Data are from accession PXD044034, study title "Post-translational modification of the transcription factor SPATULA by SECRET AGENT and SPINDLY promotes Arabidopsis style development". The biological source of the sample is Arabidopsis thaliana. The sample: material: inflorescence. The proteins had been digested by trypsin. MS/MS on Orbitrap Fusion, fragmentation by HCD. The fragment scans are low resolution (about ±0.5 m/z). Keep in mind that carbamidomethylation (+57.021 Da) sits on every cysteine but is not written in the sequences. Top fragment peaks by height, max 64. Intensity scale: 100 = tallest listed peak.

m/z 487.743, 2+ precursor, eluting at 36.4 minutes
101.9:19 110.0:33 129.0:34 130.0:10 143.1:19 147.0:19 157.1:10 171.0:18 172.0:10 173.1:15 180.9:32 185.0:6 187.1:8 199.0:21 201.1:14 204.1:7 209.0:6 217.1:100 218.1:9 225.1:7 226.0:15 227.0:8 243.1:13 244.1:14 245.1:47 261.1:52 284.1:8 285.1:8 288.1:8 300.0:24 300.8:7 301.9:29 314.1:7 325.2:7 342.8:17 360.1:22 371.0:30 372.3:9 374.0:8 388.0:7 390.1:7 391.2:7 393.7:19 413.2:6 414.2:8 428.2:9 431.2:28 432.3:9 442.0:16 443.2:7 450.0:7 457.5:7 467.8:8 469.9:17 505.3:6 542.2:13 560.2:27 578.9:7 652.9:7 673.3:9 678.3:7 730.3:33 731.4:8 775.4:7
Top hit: DEGLEAVNK
Certainty: almost certain, 99%
Other contenders: none found
Modified residues: none
Formula: C40H67N11O17
Theoretical neutral mass: 973.4716 Da
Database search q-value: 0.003
Taxon: Escherichia coli
Precursor neutral mass: 973.471 Da
Specificity: one end was not made by the enzyme
Residues the ladder does not order: D1-E2
What each peak is: y1-H2O at 129.0; y1 at 147.0; a2 at 217.1; y2-H2O at 243.1; y2-NH3 at 244.1; b2 at 245.1; y2 at 261.1; b3-H2O at 284.1; b3 at 301.9; y3 at 360.1; y4-H2O at 413.2; y4-NH3 at 414.2; y4 at 431.2; y4 13C at 432.3; y5-H2O at 542.2; y5 at 560.2; y6 at 673.3; y7 at 730.3; y7 13C at 731.4